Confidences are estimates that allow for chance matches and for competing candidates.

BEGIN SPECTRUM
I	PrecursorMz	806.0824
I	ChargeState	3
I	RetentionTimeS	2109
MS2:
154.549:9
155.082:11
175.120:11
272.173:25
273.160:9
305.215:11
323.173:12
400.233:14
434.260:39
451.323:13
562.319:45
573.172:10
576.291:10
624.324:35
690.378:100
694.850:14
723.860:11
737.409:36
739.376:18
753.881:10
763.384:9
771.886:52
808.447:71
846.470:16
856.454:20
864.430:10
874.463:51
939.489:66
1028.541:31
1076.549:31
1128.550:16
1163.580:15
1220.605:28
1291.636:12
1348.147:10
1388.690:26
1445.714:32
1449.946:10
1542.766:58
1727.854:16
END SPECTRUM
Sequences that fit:
  [TMTpro]-EQQPSPGPAGSHMAISHQPR, probability 99%
Modifications: a TMTpro tag on the N-terminus
Chemical formula: C96[13C]7H163N31[15N]2O32S
Monoisotopic mass: 2415.2038 Da
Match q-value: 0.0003
Marked peaks: y1+ at 175.120, y2+ at 272.173, y3+ at 400.233, y5+ at 624.324, y6+ at 737.409, y7+ at 808.447, y8+ at 939.489, y9+ at 1076.549, y10+ at 1163.580, y11+ at 1220.605, y12+ at 1291.636, y13+ at 1388.690, y13++ at 694.850, y14+ at 1445.714, y15+ at 1542.766, y15++ at 771.886, y17+++ at 576.291, b1+ at 434.260, b2+ at 562.319, b3+ at 690.378, b5+ at 874.463, b7+ at 1028.541, b12++ at 739.376, b5-H2O+ at 856.454, a5+ at 846.470, internal-PG at 155.082, internal-PGPA at 323.173, whole tag at 305.215

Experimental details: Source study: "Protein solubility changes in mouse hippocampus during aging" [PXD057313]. Sample origin: Mus musculus. Recorded for this sample: run type: fraction series; material: hippocampus; fraction: 27. Peptides were produced with trypsin as the protease. These are HCD spectra acquired on Orbitrap Exploris 480.